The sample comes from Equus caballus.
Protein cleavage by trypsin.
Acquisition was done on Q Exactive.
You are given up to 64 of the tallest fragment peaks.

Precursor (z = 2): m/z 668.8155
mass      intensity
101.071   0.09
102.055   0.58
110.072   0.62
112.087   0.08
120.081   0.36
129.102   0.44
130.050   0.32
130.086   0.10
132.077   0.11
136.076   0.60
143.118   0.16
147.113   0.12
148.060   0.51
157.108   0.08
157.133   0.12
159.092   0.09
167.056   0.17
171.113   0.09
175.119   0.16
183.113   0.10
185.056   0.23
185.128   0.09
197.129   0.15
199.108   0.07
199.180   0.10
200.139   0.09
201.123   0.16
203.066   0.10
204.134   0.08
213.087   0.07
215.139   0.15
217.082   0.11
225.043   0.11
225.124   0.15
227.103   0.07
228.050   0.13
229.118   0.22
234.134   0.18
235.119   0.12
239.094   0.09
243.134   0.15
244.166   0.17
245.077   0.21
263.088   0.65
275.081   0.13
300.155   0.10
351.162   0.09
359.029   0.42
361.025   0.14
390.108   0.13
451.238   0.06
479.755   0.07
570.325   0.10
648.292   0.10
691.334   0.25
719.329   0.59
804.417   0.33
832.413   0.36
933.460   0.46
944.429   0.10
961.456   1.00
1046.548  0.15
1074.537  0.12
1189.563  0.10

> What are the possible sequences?
1. RPC[+57.0215]FSALELDE, probability 99%

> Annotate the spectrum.
102.055  E immonium
112.087  R-NH3 immonium
120.081  F immonium
130.050  y1-H2O
148.060  y1
245.077  y2-H2O
263.088  y2
351.162  b6-H2O++
648.292  b5
691.334  a6
719.329  b6
804.417  a7
832.413  b7
933.460  a8
944.429  b8-NH3
961.456  b8
1046.548  a9
1074.537  b9
1189.563  b10

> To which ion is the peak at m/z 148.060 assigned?
m/z 148.060 = y1; the last residue (E), charge 1+.